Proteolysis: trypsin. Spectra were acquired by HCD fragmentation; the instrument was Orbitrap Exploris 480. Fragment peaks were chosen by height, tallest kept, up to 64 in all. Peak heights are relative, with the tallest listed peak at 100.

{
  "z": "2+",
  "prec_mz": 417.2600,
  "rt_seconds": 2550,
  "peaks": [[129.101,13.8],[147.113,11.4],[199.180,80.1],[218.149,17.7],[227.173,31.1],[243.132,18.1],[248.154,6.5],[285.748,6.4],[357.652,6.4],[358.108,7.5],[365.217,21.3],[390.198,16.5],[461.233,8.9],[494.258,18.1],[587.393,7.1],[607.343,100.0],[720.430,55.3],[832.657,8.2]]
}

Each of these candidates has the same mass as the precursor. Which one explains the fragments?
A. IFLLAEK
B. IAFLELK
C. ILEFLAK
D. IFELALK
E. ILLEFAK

It's E: ILLEFAK. Matching the b and y ions to the spectrum gives 2 for A, 2 for B, 5 for C, 3 for D and 7 for E.

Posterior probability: 0.99
Labelled peaks: 129.101: y_1-18, 147.113: y_1, 199.180: a_2, 218.149: y_2, 227.173: b_2, 243.132: int LE, 365.217: y_3, 390.198: int LEF, 494.258: y_4, 607.343: y_5, 720.430: y_6